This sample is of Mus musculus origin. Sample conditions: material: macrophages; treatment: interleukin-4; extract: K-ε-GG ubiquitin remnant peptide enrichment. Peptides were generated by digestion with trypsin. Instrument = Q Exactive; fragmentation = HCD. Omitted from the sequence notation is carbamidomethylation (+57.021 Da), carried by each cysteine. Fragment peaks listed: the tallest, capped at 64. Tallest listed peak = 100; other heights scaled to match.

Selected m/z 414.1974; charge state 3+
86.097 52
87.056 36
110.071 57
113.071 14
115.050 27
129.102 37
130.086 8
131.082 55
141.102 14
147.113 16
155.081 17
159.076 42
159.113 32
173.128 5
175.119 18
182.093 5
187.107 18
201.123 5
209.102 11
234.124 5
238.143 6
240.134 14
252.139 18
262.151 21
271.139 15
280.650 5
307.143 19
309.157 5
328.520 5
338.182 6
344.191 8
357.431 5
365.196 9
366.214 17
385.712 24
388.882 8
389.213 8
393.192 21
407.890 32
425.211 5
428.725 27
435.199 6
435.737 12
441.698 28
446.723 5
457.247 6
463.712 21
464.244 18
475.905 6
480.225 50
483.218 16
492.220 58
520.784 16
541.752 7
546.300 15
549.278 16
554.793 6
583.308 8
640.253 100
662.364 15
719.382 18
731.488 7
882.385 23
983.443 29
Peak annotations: 175.119 -> y1, 262.151 -> y2, 393.192 -> y3, 480.225 -> y4, 640.253 -> y5, 882.385 -> y6, 441.698 -> y6^2+, 983.443 -> y7, 492.220 -> y7^2+, 541.752 -> y8^2+, 159.076 -> b2, 483.218 -> y7-H2O^2+, 240.134 -> b3-H2O, 131.082 -> a2
Sequence: ASVTK(gg)CSMSR
How sure: 0.99
PTMs: a diglycine remnant of ubiquitin on K5
Chemical formula: C47H85N17O18S2
Theoretical neutral mass: 1239.5700 Da
Mass error: +0.3 ppm
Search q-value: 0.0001
Observed mass: 1239.570 Da
Residues whose order the peaks leave open: A1-S2